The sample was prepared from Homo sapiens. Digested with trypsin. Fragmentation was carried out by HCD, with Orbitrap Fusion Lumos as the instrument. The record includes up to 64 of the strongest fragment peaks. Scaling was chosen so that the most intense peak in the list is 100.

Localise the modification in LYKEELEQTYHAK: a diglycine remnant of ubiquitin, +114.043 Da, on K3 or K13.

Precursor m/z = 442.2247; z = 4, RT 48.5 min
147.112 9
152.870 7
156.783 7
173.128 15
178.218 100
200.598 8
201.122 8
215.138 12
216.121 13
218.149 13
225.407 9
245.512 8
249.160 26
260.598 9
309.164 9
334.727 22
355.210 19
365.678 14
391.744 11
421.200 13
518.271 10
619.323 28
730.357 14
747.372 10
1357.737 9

The observation of y2+ at 218.149, y3+ at 355.210 and y5+ at 619.323 is consistent with K3 and inconsistent with K13. site: K3 | peptide: LYK(gg)EELEQTYHAK.

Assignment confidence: very strong
Matched peaks: 147.11 y1+ | 201.12 y2-NH3+ | 218.15 y2+ | 249.16 a2+ | 355.21 y3+ | 365.68 y6-NH3++ | 518.27 y4+ | 619.32 y5+ | 730.36 y6-NH3+ | 747.37 y6+